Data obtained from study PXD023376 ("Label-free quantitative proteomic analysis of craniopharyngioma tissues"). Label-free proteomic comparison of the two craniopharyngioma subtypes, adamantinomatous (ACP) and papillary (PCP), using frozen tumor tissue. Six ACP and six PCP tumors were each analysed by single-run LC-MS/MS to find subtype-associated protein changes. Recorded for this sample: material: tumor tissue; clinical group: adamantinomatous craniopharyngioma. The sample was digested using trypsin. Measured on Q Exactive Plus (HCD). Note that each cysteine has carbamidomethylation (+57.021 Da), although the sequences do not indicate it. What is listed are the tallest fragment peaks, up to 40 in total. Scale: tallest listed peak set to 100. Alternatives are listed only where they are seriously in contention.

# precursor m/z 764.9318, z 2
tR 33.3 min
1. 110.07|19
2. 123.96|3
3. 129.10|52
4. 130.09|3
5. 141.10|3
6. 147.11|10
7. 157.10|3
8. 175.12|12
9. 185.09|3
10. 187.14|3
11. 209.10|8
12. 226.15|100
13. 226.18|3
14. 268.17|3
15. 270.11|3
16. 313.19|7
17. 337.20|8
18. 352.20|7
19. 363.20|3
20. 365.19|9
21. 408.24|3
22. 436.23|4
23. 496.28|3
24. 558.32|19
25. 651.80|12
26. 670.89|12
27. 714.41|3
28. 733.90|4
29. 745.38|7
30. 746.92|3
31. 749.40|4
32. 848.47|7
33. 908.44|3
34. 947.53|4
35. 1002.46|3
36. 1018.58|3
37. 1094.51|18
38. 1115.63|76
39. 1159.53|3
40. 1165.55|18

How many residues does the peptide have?
The peptide is 15 residues long.

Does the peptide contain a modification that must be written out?
Modifications to report: none.

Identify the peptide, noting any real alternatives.
TSPKPAVVETVTTAK (0.99)

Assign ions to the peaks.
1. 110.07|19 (?)
2. 123.96|3 (?)
3. 129.10|52 (y1-H2O)
4. 130.09|3 (y1-NH3)
5. 141.10|3 (?)
6. 147.11|10 (y1)
7. 157.10|3 (?)
8. 175.12|12 (?)
9. 185.09|3 (?)
10. 187.14|3 (?)
11. 209.10|8 (?)
12. 226.15|100 (?)
13. 226.18|3 (?)
14. 268.17|3 (int PAV)
15. 270.11|3 (?)
16. 313.19|7 (int SPK)
17. 337.20|8 (?)
18. 352.20|7 (?)
19. 363.20|3 (?)
20. 365.19|9 (?)
21. 408.24|3 (?)
22. 436.23|4 (?)
23. 496.28|3 (int PAVVE)
24. 558.32|19 (y11^2+)
25. 651.80|12 (?)
26. 670.89|12 (y13^2+)
27. 714.41|3 (y14^2+)
28. 733.90|4 (?)
29. 745.38|7 (?)
30. 746.92|3 (?)
31. 749.40|4 (y7)
32. 848.47|7 (y8)
33. 908.44|3 (?)
34. 947.53|4 (y9)
35. 1002.46|3 (?)
36. 1018.58|3 (y10)
37. 1094.51|18 (?)
38. 1115.63|76 (y11)
39. 1159.53|3 (?)
40. 1165.55|18 (?)

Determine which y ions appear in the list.
y1, y7, y8, y9, y10, y11, y13 and y14.